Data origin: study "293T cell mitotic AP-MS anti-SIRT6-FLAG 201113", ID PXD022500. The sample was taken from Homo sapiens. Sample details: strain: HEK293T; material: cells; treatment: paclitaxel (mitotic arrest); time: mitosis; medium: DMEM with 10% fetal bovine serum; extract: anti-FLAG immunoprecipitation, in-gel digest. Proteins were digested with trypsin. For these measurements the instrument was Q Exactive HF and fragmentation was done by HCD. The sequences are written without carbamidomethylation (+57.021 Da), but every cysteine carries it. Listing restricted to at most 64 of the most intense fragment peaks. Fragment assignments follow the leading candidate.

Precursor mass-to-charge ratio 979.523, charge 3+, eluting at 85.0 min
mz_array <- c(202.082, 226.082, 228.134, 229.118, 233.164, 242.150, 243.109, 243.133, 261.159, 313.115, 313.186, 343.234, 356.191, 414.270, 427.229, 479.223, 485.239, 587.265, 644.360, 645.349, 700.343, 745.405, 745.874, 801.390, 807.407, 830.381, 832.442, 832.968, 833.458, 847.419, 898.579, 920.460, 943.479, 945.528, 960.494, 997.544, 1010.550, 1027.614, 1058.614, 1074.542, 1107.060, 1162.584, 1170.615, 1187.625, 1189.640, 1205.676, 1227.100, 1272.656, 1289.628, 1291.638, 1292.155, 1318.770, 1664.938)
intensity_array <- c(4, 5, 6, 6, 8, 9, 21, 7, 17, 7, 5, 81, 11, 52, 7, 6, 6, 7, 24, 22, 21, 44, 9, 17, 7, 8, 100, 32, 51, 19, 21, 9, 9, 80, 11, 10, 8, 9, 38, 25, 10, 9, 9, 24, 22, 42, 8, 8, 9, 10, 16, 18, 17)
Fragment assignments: 343.234 y(3); 414.270 y(4); 644.360 y(6); 745.405 y(7); 832.442 y(8); 945.528 y(9); 1058.614 y(10); 1205.676 y(11); 1318.770 y(12); 242.150 b(3); 313.186 b(4); 427.229 b(5); 587.265 b(6); 700.343 b(7); 847.419 b(8); 960.494 b(9); 1074.542 b(10); 1187.625 b(11); 830.381 b(8)-NH3; 943.479 b(9)-NH3; 202.082 internal NS; 228.134 internal LN; 233.164 internal IF-CO; 243.109 internal GAN; 243.133 internal EL; 261.159 internal IF; 356.191 internal LGAN
Leading candidate: ALGANCIFLNITNSELFILSTTEAPVK
Posterior probability: 99%
Could also be: nothing close
Chemical formula: C132H214N32O41S
Calculated monoisotopic mass: 2935.5365 Da
Intensity explained: 67%
Bond coverage: 18 of 26
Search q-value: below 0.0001
Protein's organism: Homo sapiens
Measured neutral mass: 2935.547 Da